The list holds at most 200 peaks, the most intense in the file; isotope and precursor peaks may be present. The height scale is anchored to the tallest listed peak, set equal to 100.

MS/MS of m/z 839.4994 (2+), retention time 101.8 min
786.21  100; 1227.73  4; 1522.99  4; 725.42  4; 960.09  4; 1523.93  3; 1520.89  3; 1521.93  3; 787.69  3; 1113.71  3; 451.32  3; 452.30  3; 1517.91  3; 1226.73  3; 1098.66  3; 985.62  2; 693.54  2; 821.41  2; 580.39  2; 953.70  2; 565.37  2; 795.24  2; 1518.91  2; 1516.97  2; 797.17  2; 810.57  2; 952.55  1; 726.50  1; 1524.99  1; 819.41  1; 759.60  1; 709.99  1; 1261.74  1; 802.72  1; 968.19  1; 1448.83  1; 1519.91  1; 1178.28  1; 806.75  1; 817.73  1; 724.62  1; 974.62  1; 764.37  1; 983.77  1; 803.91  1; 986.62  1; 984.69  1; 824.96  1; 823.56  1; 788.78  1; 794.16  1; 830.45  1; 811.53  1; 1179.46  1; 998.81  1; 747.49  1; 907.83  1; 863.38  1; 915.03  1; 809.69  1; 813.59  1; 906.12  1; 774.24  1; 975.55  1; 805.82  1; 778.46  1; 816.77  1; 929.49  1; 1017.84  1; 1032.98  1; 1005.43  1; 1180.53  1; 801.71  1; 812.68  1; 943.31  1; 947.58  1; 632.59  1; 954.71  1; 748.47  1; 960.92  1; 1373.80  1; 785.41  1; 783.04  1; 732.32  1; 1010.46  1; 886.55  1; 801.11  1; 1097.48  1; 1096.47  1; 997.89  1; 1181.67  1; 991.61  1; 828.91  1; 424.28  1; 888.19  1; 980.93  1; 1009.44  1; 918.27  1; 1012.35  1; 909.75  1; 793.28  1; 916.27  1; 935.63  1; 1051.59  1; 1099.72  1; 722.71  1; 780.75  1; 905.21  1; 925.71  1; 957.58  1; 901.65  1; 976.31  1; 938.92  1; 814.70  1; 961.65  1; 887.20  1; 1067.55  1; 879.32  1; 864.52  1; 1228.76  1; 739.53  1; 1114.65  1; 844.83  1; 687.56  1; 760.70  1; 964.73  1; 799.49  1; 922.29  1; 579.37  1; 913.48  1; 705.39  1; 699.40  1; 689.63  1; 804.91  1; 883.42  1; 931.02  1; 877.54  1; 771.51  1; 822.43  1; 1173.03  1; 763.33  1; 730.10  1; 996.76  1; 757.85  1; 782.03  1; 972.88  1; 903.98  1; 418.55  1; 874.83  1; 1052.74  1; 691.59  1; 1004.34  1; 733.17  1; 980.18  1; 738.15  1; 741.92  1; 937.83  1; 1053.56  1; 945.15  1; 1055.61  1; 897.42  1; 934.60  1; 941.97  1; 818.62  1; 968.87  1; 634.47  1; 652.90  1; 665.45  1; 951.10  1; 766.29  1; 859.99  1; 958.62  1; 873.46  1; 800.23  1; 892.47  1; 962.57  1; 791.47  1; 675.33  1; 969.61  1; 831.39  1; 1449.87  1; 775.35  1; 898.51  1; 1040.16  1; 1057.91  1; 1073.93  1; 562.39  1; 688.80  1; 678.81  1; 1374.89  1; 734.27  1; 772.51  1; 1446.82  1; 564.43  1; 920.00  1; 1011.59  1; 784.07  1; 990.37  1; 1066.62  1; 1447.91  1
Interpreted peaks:
y1 +K[TMTpro]	451.32
y2 +E	580.39
y3 +L	693.54
y5 +IF	953.70
y6 +C[Carbamidomethyl]	1113.71
y7 +L	1226.73
b1 +[TMTpro]-F	452.30
b2 +L	565.37
b3 +C[Carbamidomethyl]	725.42
b5 +IF	985.62
b6 +L	1098.66
b7 +E	1227.73
b3 iso1	726.50
y5 iso1	954.71
b5 iso1	986.62
b6 iso1	1099.72
y6 iso1	1114.65
b7 iso1	1228.76
Proposed sequence: [TMTpro]-FLC[Carbamidomethyl]IFLEK[TMTpro]
Match probability: 90%
Other contenders: none in contention
PTMs: a TMTpro tag on the N-terminus, carbamidomethylation on C3 and a TMTpro tag on K8; Calculated mass: 1676.9821 Da; Backbone bonds with an ion: 6 of 7; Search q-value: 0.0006; From protein: DNA-dependent protein kinase catalytic subunit (PRKDC, P78527); Protein positions: 88-95; Measured neutral mass: 1676.984 Da

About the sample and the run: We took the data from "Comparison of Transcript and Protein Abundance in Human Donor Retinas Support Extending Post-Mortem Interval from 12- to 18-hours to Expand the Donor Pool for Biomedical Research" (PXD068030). The sample was sourced from Homo sapiens. The sample: material: retina (macular punch inferior to fovea); mixed in multiplex: post-mortem interval 12 h and 18 h, 7 donors; fraction: high pH fraction 50% acetonitrile. Protease for the digest: trypsin. Peptides were fragmented with CID and the spectra were recorded on Orbitrap Eclipse. MS2 resolution: low (0.5 m/z tolerance).